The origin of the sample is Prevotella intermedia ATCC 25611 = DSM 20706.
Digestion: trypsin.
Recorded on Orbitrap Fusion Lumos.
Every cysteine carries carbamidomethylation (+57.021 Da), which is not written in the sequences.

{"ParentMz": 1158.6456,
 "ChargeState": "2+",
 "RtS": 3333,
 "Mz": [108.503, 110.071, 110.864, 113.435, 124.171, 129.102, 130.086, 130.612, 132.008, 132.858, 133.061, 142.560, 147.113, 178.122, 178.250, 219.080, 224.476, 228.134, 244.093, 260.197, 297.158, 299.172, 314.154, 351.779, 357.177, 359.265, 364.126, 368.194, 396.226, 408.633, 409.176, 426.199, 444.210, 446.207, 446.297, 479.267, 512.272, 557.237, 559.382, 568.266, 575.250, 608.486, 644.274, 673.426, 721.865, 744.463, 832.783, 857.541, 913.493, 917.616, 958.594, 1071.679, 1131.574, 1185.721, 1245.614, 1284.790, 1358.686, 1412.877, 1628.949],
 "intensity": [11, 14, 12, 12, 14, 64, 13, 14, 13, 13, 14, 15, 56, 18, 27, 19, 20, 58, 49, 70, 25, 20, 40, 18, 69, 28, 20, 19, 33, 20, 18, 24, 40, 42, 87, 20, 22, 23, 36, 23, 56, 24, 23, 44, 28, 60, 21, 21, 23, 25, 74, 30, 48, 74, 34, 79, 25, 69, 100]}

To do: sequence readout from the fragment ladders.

Charge 2+ and m/z 1158.6456 put the neutral mass of the precursor at 2315.277 Da.

y series, reading in from the C-terminus, initial value water plus a proton (19.018):
y1 147.113: +128.095 = K
y2 260.197: +113.084 = L/I
y3 359.265: +99.068 = V
y4 446.297: +87.032 = S
y5 559.382: +113.085 = L/I
y6 673.426: +114.044 = N
y7 744.463: +71.037 = A
y8 857.541: +113.078 = L/I
y9 958.594: +101.053 = T
y10 1071.679: +113.085 = L/I
y11 1185.721: +114.042 = N
y12 1284.790: +99.069 = V
y13 1412.877: +128.087 = K
y15 1628.949: +216.072 = a gap that fits D + T, or E + S (order open)
Spacing between the final y ion and MH+: 687.33 = unidentified residues

The b ladder begins at 1.007 (a proton) and is read from the N-terminus:
b2 219.080: +218.073 = a gap that fits A + M(+15.99), or M + S (order open)
b4 446.207: +227.127 = a gap that fits A + R, or L/I + N, or Q + V (order open)
b5 575.250: +129.043 = E
b ion 1131.574: +556.324 = unidentified residues
b ion 1245.614: +114.040 = N

Between the cleavages of b 575.250 and y 1628.949, by the precursor mass: 113.09 = L/I

Sequence with mass gaps: [218.073][227.127]EL[216.072]KVNLTLANLSVLK. Each L may be isoleucine.

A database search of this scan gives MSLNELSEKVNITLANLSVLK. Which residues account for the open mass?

The gap of 218.073 is MS, calculated 218.073.
The gap of 227.127 is LN, calculated 227.127.
The gap of 216.072 is SE, calculated 216.075.
Peptide mass: 2315.277 Da (calculated).

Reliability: 99%
Fragment ions: 1628.949 is y15, 446.297 is y4, 1284.790 is y12, 1185.721 is y11, 958.594 is y9, 260.197 is y2, 1412.877 is y13, 357.177 is internal LNE, 129.102 is y1-18, 744.463 is y7, 228.134 is internal LN, 147.113 is y1, 575.250 is b5, 244.093 is internal NE, 1131.574 is b10, 673.426 is y6, 446.207 is b4, 314.154 is b3-18, 444.210 is internal SLNE, 559.382 is y5, 1245.614 is b11, 1071.679 is y10, 721.865 is b13-17(2+), 359.265 is y3, 557.237 is b5-18, 857.541 is y8, 299.172 is internal LAN, 219.080 is b2, 130.086 is y1-17